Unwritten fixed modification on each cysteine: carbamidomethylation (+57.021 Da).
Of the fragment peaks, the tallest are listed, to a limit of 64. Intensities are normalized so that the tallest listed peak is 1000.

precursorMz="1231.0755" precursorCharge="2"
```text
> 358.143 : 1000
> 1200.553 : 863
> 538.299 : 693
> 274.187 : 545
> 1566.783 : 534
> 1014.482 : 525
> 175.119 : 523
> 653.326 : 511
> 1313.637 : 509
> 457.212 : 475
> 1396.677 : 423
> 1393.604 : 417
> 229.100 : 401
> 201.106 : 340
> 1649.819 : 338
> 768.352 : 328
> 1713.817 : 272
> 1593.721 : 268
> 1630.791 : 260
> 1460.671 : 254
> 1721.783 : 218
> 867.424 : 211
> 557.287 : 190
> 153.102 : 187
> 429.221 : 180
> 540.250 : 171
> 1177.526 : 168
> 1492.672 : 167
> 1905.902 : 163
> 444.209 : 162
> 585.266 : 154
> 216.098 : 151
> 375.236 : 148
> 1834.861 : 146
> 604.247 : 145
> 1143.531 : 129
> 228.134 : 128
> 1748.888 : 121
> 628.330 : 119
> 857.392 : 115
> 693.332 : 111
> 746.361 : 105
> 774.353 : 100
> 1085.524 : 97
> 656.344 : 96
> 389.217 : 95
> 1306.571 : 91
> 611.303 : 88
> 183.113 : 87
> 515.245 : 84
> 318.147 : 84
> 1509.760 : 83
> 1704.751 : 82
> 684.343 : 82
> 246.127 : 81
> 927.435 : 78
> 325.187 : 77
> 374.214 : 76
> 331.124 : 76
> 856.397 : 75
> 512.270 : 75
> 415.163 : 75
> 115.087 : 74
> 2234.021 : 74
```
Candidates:
- AGVPMEVM[Oxidation]GLM[Oxidation]LGEFVDDYTVR, 0.99
Mods: oxidation on M8 and oxidation on M11; Calculated mass: 2460.1375 Da; Error: -0.4 ppm; Protein match: 26S proteasome non-ATPase regulatory subunit 14 (LOC118281829, A0A2H1VXS1); Protein positions: 48-69; Organism: Spodoptera frugiperda
Peaks accounted for:
```text
> 358.143 : 1000 = internal PME
> 1200.553 : 863 = y(10)+
> 538.299 : 693 = y(4)+
> 274.187 : 545 = y(2)+
> 1566.783 : 534 = y(14)-CH4SO+
> 1014.482 : 525 = y(8)+
> 175.119 : 523 = y(1)+
> 653.326 : 511 = y(5)+
> 1313.637 : 509 = y(11)+
> 457.212 : 475 = internal VPME
> 1396.677 : 423 = y(12)-CH4SO+
> 1393.604 : 417 = ?
> 229.100 : 401 = internal PM
> 201.106 : 340 = internal PM-CO
> 1649.819 : 338 = ?
> 768.352 : 328 = y(6)+
> 1713.817 : 272 = y(15)-CH4SO+
> 1593.721 : 268 = ?
> 1630.791 : 260 = y(14)+
> 1460.671 : 254 = y(12)+
> 1721.783 : 218 = ?
> 867.424 : 211 = y(7)+
> 557.287 : 190 = ?
> 153.102 : 187 = ?
> 429.221 : 180 = ?
> 540.250 : 171 = ?
> 1177.526 : 168 = ?
> 1492.672 : 167 = ?
> 1905.902 : 163 = ?
> 444.209 : 162 = ?
> 585.266 : 154 = b(6)+
> 216.098 : 151 = ?
> 375.236 : 148 = y(3)+
> 1834.861 : 146 = ?
> 604.247 : 145 = internal PMEVM[Oxidation]
> 1143.531 : 129 = y(9)+
> 228.134 : 128 = b(3)+
> 1748.888 : 121 = ?
> 628.330 : 119 = ?
> 857.392 : 115 = ?
> 693.332 : 111 = ?
> 746.361 : 105 = ?
> 774.353 : 100 = ?
> 1085.524 : 97 = ?
> 656.344 : 96 = a(7)+
> 389.217 : 95 = ?
> 1306.571 : 91 = ?
> 611.303 : 88 = ?
> 183.113 : 87 = ?
> 515.245 : 84 = ?
> 318.147 : 84 = internal M[Oxidation]GL
> 1509.760 : 83 = y(13)-CH4SO+
> 1704.751 : 82 = ?
> 684.343 : 82 = b(7)+
> 246.127 : 81 = ?
> 927.435 : 78 = ?
> 325.187 : 77 = b(4)+
> 374.214 : 76 = internal LM[Oxidation]L
> 331.124 : 76 = ?
> 856.397 : 75 = ?
> 512.270 : 75 = ?
> 415.163 : 75 = ?
> 115.087 : 74 = ?
> 2234.021 : 74 = y(19)+
```

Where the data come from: Species listed for the study: Spodoptera frugiperda and Trichoplusia ni. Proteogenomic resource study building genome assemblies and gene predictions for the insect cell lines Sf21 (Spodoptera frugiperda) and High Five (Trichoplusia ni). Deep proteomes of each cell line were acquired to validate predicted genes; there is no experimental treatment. Sample conditions: strain: Sf21; material: cells; extract: tryptic peptides, high pH reversed-phase prefractionated; method: MaxQuant Andromeda peak list, HCD FTMS. Digestion of the proteins employed trypsin. Fragment m/z values are singly charged equivalents where a charge could be assigned, and as recorded otherwise.